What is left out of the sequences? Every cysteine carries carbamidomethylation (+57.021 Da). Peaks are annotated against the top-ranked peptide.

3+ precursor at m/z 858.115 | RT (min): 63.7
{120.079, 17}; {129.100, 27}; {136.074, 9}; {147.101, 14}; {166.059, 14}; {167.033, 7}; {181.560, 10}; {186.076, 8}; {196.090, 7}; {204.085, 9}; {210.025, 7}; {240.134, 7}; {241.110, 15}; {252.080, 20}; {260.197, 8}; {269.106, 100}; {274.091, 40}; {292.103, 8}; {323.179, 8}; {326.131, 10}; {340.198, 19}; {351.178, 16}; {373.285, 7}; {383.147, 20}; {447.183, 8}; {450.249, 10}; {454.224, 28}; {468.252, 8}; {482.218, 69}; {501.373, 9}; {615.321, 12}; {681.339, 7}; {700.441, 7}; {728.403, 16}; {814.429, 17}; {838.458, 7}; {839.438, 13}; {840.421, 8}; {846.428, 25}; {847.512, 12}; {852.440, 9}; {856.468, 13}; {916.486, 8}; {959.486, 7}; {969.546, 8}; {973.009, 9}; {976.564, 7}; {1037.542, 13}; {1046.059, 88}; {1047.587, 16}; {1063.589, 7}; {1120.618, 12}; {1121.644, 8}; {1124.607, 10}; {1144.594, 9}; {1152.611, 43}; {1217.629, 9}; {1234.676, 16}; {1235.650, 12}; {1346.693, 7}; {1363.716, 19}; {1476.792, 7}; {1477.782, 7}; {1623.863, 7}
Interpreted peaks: 260.197: y(2) +LK | 373.285: y(3) +L | 501.373: y(4) +K | 976.564: y(8) | 1063.589: y(9) +S | 1120.618: y(10) +G | 1234.676: y(11) +N | 1363.716: y(12) +E | 1476.792: y(13) +I | 1623.863: y(14) +F | 1046.059: y(19)²⁺ | 1152.611: y(22)²⁺ +GGV | 814.429: y(23)³⁺ +H | 269.106: b(2) +MH | 326.131: b(3) +G | 383.147: b(4) +G | 482.218: b(5) +V | 129.100: y(1)-H2O | 1217.629: y(11)-NH3 | 1346.693: y(12)-NH3 | 1037.542: y(19)-NH3²⁺ | 241.110: a(2) | 454.224: a(5) | 852.440: parent-NH3³⁺ | 340.198: int(PGGK) | 351.178: int(HGGV) | 468.252: int(PGGKQ) | 615.321: int(PGGKQF) | 120.079: imm. F
Best match: MHGGVPGGKQFIENGSEFAQKLLK
Reliability: 99%
PTMs: none; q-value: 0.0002; Source protein: Extracellular glycoprotein lacritin (LACRT, Q9GZZ8); Position in protein: 106-129; Neutral mass: 2571.323 Da; Order taken from the database: P6-Q10, E17-Q20, L23-K24

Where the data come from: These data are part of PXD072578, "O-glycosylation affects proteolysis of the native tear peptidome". The sample was sourced from Homo sapiens. Protease digestion: not performed. Instrument: Orbitrap Eclipse, HCD.